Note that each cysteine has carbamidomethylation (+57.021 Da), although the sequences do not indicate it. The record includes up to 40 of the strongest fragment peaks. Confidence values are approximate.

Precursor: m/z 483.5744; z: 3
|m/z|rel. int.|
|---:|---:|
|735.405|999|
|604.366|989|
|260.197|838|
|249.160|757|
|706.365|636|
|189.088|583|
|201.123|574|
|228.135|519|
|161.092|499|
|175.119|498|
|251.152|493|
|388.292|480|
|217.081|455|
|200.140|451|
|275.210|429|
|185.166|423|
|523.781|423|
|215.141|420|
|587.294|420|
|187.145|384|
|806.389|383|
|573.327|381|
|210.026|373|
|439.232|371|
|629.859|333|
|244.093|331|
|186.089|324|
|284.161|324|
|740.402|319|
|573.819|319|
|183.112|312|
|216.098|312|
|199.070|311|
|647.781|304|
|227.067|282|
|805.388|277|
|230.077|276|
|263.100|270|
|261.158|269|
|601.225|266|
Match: NENNELMSEIKK (very high, 99%)
PTMs: none
Chemical formula: C59H101N17O23S
Theoretical neutral mass: 1447.6977 Da
Error: +2.5 ppm
Cleavages seen: 6 of 11
Peak assignments:
a2 216.098
b2-NH3 227.067
b2 244.093
y2 275.210
y3 388.292
b5 601.225
y5 604.366
y6 735.405

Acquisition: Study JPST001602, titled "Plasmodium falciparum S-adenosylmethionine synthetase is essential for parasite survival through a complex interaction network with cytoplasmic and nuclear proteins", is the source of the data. The sample: organism: Plasmodium falciparum; strain: NF54; extract: streptavidin pull-down of biotinylated proteins; method: nanoLC-MS/MS Orbitrap Exploris 480 DDA positive mode. Protein cleavage by trypsin. Fragmentation mode: HCD.